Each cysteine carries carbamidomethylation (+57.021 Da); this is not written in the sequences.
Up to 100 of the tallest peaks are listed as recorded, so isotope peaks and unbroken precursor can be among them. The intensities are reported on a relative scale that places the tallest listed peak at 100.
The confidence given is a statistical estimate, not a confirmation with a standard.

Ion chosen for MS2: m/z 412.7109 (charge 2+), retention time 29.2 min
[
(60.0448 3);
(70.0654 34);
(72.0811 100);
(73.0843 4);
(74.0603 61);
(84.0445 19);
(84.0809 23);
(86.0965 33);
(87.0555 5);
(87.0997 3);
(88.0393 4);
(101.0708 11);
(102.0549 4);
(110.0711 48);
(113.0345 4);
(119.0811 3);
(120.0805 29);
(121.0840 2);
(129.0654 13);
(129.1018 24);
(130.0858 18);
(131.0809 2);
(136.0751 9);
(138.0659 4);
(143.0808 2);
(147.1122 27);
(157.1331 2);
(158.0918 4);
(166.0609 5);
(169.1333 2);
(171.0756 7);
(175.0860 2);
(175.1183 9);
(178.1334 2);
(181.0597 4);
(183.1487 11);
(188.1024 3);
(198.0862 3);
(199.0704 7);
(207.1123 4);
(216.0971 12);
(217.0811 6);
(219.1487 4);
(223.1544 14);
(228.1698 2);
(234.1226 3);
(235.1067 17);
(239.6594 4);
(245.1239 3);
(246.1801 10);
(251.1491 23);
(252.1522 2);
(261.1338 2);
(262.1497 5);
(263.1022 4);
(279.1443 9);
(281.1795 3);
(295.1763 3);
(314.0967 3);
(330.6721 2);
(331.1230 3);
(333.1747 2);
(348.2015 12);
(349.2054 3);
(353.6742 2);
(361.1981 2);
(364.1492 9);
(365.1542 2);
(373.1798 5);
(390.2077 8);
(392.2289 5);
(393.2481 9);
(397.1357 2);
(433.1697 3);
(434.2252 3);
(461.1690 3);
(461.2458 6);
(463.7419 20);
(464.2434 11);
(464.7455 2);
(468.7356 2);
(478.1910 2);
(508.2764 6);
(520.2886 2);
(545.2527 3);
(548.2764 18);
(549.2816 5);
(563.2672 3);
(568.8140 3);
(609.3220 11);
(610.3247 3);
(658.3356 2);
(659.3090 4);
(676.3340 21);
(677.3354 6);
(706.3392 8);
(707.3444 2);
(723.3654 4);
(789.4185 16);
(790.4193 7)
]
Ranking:
- TNTDFVK: 0.99
Elemental formula: C36H57N9O13 | Calculated mass: 823.4076 Da | Protein: EIF3M (MEDL_783, A0A8S3PUC6) | Residues: 203-209 | Residues the ladder does not order: none
Fragment ions: Imm-V at 72.0811; Imm-V 13C at 73.0843; a1+ at 74.0603; Imm-K-NH3 at 84.0809; Imm-N at 87.0555; Imm-D at 88.0393; Imm-F at 120.0805; Imm-F 13C at 121.0840; y1-H2O+ at 129.1018; y1-NH3+ at 130.0858; y1+ at 147.1122; a2+ at 188.1024; b2-H2O+ at 198.0862; b2-NH3+ at 199.0704; b2+ at 216.0971; y2-H2O+ at 228.1698; y2+ at 246.1801; internal NTD at 331.1230; y6-NH3++ at 353.6742; internal TDF at 364.1492; internal TDF 13C at 365.1542; y3+ at 393.2481; internal NTDF at 478.1910; y4+ at 508.2764; y5+ at 609.3220; y5+ 13C at 610.3247; y6-NH3+ at 706.3392; y6-NH3+ 13C at 707.3444; y6+ at 723.3654
Looks chimeric with: VPIHLQSAQSR/3 at m/z 412.57, with y1+ at 175.1183; y2+ at 262.1497; y3+ at 390.2077; y4+ at 461.2458; y5+ at 548.2764; y6+ at 676.3340; y7+ at 789.4185

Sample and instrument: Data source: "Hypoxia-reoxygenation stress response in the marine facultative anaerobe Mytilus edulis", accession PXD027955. Material from Mytilus edulis was analysed. The sample: material: digestive gland mitochondria; extract: phosphoprotein enrichment; treatment: normoxic control. Digestion of the proteins employed trypsin. Mass spectrometer: Q Exactive.